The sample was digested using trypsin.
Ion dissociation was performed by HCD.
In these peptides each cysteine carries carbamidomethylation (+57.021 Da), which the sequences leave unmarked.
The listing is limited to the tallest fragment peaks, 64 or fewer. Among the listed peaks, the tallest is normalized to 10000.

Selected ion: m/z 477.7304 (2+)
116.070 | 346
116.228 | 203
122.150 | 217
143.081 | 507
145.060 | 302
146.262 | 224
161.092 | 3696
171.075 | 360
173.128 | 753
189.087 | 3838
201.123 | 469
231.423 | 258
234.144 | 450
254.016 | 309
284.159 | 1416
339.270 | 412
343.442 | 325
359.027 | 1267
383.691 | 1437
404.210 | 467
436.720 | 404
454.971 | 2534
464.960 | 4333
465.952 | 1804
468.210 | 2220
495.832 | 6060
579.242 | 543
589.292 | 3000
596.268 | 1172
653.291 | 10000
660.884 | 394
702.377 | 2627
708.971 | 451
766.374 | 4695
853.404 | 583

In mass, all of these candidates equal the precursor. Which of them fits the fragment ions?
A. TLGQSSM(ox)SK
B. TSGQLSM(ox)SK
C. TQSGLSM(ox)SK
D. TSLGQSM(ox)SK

The answer is D. The number of matched b and y ions is 3 for A, 6 for B, 3 for C and 8 for D.

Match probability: 0.99
Assignments:
m/z 234.14: y2
m/z 468.21: y4
m/z 596.27: y5
m/z 653.29: y6
m/z 766.37: y7
m/z 383.69: y7^2
m/z 853.40: y8
m/z 189.09: b2
m/z 404.21: y4-CH4SO
m/z 579.24: y5-NH3
m/z 589.29: y6-CH4SO
m/z 702.38: y7-CH4SO
m/z 171.08: b2-H2O
m/z 284.16: b3-H2O
m/z 161.09: a2
m/z 173.13: int. SL-CO
m/z 201.12: int. SL